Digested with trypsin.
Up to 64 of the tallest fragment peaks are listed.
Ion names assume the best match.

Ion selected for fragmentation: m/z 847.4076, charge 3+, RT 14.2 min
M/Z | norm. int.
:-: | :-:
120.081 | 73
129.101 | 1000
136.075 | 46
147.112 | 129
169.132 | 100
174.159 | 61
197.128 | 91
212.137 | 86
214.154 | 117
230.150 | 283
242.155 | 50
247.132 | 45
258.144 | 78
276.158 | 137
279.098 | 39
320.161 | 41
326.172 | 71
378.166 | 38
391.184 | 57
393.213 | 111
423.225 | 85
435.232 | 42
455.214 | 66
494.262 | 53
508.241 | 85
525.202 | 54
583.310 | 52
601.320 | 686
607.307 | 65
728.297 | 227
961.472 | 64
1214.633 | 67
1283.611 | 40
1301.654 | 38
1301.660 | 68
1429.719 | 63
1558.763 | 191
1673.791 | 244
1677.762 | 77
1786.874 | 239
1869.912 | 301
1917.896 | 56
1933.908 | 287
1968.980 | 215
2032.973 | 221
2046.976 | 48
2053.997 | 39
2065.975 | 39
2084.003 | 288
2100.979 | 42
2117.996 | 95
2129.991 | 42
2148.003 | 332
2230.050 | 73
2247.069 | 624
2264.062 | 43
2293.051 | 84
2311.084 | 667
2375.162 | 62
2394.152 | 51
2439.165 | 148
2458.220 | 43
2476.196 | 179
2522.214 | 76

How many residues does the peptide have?
Length: 21 residues.

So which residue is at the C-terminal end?
Lysine [K].

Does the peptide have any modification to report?
Yes (oxidation on M6).

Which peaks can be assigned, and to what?
147.11: y1+ +K, 276.16: y2+ +E, 423.23: y3+ +F, 494.26: y4+ +A, 961.47: y8+, 1214.63: y10+ +PR, 1301.66: y11+ +S, 1429.72: y12+ +Q, 1558.76: y13+ +E, 1673.79: y14+ +D, 1786.87: y15+ +I, 1933.91: y16+ +M(+15.99), 2032.97: y17+ +V, 2148.00: y18+ +D, 2311.08: y19+ +Y, 2439.17: y20+ +K, 230.15: b2+ +TK, 393.21: b3+ +Y, 508.24: b4+ +D, 607.31: b5+ +V, 2046.98: b17+, 2118.00: b18+ +A, 129.10: y1-H2O+, 258.14: y2-H2O+, 1869.91: y16-CH4SO+, 1968.98: y17-CH4SO+, 2084.00: y18-CH4SO+, 2129.99: y18-H2O+, 2293.05: y19-H2O+, 2375.16: y20-CH4SO+, 212.14: b2-H2O+, 2054.00: b18-CH4SO+, 2100.98: b18-NH3+, 2247.07: b19-H2O+, 279.10: YD internal, 378.17: YDV internal, 525.20: YDVM(+15.99) internal, 120.08: Imm-F, 136.08: Imm-Y

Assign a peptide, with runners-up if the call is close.
1. TKYDVM(+15.99)IDEQSPRPNQQAFEK (prob. 0.99)

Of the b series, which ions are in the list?
b2, b3, b4, b5, b17 and b18.

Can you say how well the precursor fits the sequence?
Calculated m/z 847.4077 implies an error of -0.1 ppm.

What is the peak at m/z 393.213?
Ion: b3+. m/z: 393.213. Corresponds to the first 3 residues (TKY), charge 1+.